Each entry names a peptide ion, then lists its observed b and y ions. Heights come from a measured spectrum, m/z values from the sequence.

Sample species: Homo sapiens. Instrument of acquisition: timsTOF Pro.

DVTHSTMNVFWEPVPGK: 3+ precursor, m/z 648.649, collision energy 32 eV
301.187 / 100.0 y3+
400.255 / 37.6 y4+
497.308 / 62.4 y5+
626.351 / 43.3 y6+
772.329 / 30.9 b7+
812.430 / 33.0 y7+
865.422 / 30.9 y15++
886.372 / 18.6 b8+
959.499 / 36.6 y8+
985.441 / 72.7 b9+
1058.567 / 33.0 y9+
1132.509 / 18.0 b10+
1318.589 / 21.1 b11+

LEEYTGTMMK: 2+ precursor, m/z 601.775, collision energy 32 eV
243.134 / 47.6 b2+
278.153 / 14.7 y2+
372.177 / 52.8 b3+
409.194 / 100.0 y3+
510.241 / 29.4 y4+
567.263 / 48.5 y5+
668.311 / 67.1 y6+
831.374 / 82.7 y7+
925.397 / 13.0 b8+
960.417 / 74.5 y8+
1089.459 / 58.4 y9+

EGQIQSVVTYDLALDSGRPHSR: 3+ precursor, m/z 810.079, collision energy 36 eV
315.130 / 54.4 b3+
326.686 / 98.5 y5++
428.214 / 86.0 b4+
556.273 / 70.6 b5+
604.828 / 71.3 y11++
662.342 / 66.2 y12++
709.385 / 43.4 y6+
742.373 / 75.7 b7+
743.873 / 66.2 y13++
794.397 / 74.3 y14++
843.932 / 91.2 y15++
893.466 / 64.0 y16++
936.982 / 74.3 y17++
1001.011 / 76.5 y18++
1015.513 / 100.0 b19++
1057.553 / 74.3 y19++

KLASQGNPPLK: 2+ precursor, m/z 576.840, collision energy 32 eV
357.250 / 54.7 y3+
454.302 / 100.0 y4+
528.314 / 33.2 b5+
568.345 / 68.5 y5+
585.336 / 26.5 b6+
625.367 / 52.0 y6+
699.378 / 58.0 b7+
753.425 / 38.7 y7+
796.431 / 12.7 b8+
840.457 / 40.3 y8+
911.495 / 43.1 y9+
1006.568 / 24.9 b10+
1024.579 / 44.8 y10+

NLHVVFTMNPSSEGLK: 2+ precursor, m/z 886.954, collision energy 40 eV
260.197 / 29.6 y2+
317.218 / 47.2 y3+
365.193 / 48.8 b3+
464.262 / 68.8 b4+
563.330 / 100.0 b5+
620.325 / 56.8 y6+
710.398 / 36.2 b6+
717.378 / 61.3 y7+
831.421 / 5.0 y8+
962.461 / 39.7 y9+
1056.530 / 26.1 b9+
1063.509 / 29.6 y10+
1210.577 / 50.2 y11+
1309.646 / 16.1 y12+
1408.714 / 28.1 y13+

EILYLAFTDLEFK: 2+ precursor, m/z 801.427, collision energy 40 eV
243.134 / 60.6 b2+
356.218 / 93.6 b3+
752.383 / 44.5 y6+
850.471 / 100.0 b7+
951.519 / 14.2 b8+
1246.635 / 67.7 y10+

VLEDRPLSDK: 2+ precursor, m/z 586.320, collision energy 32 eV
613.330 / 34.4 b5+
715.410 / 51.3 y6+
823.467 / 45.0 b7+
830.437 / 28.8 y7+
959.479 / 20.6 y8+
1025.526 / 100.0 b9+
1072.563 / 6.2 y9+

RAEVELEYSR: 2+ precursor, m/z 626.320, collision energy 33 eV
585.299 / 26.6 b5+
827.426 / 100.0 b7+
895.452 / 25.3 y7+
1024.495 / 44.3 y8+
1095.532 / 59.5 y9+

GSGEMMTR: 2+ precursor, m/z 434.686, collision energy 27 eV
276.167 / 57.8 y2+
407.207 / 61.3 y3+
538.248 / 100.0 y4+
667.290 / 49.2 y5+
724.312 / 69.3 y6+